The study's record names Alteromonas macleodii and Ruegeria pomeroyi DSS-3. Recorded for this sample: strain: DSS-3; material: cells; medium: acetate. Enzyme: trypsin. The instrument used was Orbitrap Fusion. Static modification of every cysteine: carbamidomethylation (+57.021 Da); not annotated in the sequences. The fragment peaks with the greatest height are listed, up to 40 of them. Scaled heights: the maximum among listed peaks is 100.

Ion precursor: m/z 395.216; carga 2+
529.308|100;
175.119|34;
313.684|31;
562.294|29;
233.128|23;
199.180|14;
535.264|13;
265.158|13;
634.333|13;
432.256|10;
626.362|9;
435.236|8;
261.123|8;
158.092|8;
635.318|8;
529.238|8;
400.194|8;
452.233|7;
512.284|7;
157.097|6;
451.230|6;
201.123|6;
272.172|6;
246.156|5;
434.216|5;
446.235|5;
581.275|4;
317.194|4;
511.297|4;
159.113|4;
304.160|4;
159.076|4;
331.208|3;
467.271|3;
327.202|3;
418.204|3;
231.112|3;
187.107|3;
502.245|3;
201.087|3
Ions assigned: 175.119 -> y1, 331.208 -> y3, 432.256 -> y4, 529.308 -> y5, 265.158 -> y5²⁺, 626.362 -> y6, 313.684 -> y6²⁺, 261.123 -> b2, 158.092 -> y1-NH3, 511.297 -> y5-H2O, 512.284 -> y5-NH3, 233.128 -> a2, 157.097 -> internal GV, 159.076 -> internal TG
Peptide call: YPPTGVR
P(correct): 0.99
Alternatives: none close
PTMs: none | Formula: C36H56N10O10 | Monoisotopic mass: 788.4181 Da | Bond coverage: 5 of 6 | Protein: Hydroxypyruvate/pyruvate aldolase (SPO3686, Q5LM78) | Species: Ruegeria pomeroyi | Measured neutral mass: 788.417 Da | Order taken from the database: G5-V6